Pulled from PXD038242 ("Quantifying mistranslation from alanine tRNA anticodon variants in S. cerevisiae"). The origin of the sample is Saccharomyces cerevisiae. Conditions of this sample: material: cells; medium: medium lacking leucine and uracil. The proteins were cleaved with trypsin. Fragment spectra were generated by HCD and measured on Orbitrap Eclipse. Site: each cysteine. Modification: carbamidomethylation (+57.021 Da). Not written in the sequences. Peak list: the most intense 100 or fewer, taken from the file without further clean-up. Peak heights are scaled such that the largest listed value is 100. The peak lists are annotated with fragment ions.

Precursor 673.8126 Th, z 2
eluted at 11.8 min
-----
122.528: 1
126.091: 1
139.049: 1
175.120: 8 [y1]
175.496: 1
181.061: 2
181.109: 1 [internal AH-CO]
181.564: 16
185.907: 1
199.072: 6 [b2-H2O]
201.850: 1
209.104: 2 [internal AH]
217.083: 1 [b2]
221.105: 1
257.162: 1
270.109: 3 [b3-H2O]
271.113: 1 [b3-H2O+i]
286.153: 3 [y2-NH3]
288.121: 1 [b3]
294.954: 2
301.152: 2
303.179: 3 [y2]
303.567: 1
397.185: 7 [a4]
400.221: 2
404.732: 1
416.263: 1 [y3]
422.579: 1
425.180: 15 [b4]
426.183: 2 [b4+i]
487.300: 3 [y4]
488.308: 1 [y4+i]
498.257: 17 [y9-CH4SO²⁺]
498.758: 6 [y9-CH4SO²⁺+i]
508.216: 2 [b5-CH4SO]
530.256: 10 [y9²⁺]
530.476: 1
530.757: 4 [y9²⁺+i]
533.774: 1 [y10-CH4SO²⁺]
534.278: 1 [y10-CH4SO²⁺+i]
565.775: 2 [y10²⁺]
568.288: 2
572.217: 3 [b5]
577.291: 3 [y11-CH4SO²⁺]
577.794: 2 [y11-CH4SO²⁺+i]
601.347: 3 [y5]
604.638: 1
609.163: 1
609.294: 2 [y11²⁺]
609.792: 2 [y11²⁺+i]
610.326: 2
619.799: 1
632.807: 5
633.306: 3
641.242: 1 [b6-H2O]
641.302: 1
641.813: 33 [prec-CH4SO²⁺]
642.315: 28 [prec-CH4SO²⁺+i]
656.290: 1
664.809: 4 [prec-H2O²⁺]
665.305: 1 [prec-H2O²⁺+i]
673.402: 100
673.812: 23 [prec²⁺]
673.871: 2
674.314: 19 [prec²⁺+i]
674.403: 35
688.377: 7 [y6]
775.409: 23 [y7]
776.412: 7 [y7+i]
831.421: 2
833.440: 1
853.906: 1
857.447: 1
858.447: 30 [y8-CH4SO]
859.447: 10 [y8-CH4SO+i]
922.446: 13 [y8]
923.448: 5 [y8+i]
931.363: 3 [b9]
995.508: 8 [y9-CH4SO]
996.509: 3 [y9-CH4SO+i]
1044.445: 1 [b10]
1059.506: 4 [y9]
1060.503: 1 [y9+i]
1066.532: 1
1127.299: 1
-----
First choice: [Acetyl]-SSAHM[Oxidation]SSNAIQR
Conf.: probable, 90%
Modified residues: acetylation on the N-terminus and oxidation on M5 | Calculated monoisotopic mass: 1345.6045 Da | Error: +4.6 ppm | Precursor neutral mass: 1345.611 Da | Residues whose order the peaks leave open: none